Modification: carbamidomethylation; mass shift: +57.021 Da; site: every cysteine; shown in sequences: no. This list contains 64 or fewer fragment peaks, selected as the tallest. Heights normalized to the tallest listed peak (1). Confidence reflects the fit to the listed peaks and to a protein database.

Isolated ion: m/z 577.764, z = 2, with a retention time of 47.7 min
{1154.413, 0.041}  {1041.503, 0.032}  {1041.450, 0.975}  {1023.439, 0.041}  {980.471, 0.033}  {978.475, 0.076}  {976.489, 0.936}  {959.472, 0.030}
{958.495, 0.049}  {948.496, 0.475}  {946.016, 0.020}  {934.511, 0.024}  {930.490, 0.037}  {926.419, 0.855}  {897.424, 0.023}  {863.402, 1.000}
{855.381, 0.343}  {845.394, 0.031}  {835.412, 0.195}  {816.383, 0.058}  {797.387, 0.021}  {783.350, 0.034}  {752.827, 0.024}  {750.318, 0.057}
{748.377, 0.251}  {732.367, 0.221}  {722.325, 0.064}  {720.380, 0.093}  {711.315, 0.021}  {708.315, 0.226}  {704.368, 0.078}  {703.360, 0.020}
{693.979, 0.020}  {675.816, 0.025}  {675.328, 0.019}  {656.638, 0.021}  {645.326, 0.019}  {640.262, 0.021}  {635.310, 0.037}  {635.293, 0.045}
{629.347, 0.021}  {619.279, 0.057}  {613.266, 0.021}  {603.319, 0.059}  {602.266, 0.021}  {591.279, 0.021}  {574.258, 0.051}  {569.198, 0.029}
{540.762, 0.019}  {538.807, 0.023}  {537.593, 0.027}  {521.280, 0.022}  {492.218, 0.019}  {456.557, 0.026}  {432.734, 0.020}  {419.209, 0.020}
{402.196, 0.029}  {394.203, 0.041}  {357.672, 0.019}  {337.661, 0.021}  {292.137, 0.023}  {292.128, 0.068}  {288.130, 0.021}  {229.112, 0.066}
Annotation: y2 (292.137), y5 (708.315), y6 (855.381), y7 (926.419), y8 (1041.450), b5 (603.319), b6 (732.367), b7 (863.402), b8 (976.489), y8-H2O (1023.439), b7-H2O (845.394), b8-NH3 (959.472), a6 (704.368), a7 (835.412), a8 (948.496)
Plausible peptides: {"IDAFREMIC": "99%"}
Modifications: only the fixed ones
Molecular formula: C49H79N13O15S2
Calculated mass: 1153.5260 Da
Matched intensity: 75%
Bond coverage: 8 of 8
Measured neutral mass: 1153.513 Da
Termini: one end was not made by the enzyme

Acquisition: Digestion enzyme: trypsin.